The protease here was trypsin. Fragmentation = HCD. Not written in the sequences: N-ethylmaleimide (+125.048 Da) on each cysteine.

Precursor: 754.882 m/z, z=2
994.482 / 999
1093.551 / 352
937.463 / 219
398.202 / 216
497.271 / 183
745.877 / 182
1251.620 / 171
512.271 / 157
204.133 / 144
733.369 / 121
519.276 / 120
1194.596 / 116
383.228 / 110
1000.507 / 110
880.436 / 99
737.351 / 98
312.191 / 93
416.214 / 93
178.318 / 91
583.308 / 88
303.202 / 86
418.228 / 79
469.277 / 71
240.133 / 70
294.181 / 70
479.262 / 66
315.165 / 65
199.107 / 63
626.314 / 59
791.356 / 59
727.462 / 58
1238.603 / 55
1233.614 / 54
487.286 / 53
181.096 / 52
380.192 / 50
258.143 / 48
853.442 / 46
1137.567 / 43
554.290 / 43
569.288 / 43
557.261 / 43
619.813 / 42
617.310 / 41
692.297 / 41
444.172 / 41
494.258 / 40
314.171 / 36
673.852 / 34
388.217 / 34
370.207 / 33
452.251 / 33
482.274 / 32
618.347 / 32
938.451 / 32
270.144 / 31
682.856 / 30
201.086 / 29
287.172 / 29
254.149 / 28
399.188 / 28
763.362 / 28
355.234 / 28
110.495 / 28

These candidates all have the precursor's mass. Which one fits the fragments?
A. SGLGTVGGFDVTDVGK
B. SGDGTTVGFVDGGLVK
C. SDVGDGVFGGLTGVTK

A - SGLGTVGGFDVTDVGK. Matching the b and y ions to the spectrum gives 17 for A, 1 for B and 0 for C.

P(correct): 0.99
Ions assigned: 994.482 [y10], 1093.551 [y11], 937.463 [y9], 398.202 [b5-H2O], 497.271 [b6-H2O], 745.877 [p-H2O(2+)], 1251.620 [y13], 204.133 [y2], 733.369 [y7], 519.276 [y5], 1194.596 [y12], 880.436 [y8], 416.214 [b5], 303.202 [y3], 418.228 [y4], 240.133 [b3-H2O], 315.165 [b4], 626.314 [y13(2+)], 1233.614 [y13-H2O], 258.143 [b3], 554.290 [b7-H2O], 617.310 [y13-H2O(2+)], 673.852 [y14-H2O(2+)], 388.217 [a5], 618.347 [y6], 682.856 [y14(2+)], 287.172 [a4]